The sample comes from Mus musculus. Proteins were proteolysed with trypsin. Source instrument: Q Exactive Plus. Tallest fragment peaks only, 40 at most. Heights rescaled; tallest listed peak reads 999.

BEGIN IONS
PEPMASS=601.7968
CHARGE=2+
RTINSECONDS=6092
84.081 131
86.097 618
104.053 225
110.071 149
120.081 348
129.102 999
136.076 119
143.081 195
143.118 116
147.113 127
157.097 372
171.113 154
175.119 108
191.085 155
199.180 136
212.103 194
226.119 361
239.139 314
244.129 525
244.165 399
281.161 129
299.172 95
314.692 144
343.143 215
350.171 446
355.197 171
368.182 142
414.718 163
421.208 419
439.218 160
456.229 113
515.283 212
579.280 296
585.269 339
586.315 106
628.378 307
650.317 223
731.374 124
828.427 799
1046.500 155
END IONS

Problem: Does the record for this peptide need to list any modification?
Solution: None to report.

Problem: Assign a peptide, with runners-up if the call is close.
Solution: GVSMPNMLEPK
Conf.: 0.99

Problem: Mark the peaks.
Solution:
mz,ion
84.081,imm. K-NH3
86.097,imm. L/I
104.053,imm. M
129.102,a2
147.113,y1
157.097,b2
212.103,int. PN
226.119,b3-H2O
244.129,b3
244.165,y2
343.143,int. MPN
355.197,y3-H2O
414.718,y7++
456.229,int. PNML
585.269,int. PNMLE
731.374,y6
828.427,y7
1046.500,y9

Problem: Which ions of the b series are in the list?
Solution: b2 and b3.

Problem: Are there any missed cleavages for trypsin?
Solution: No site was missed.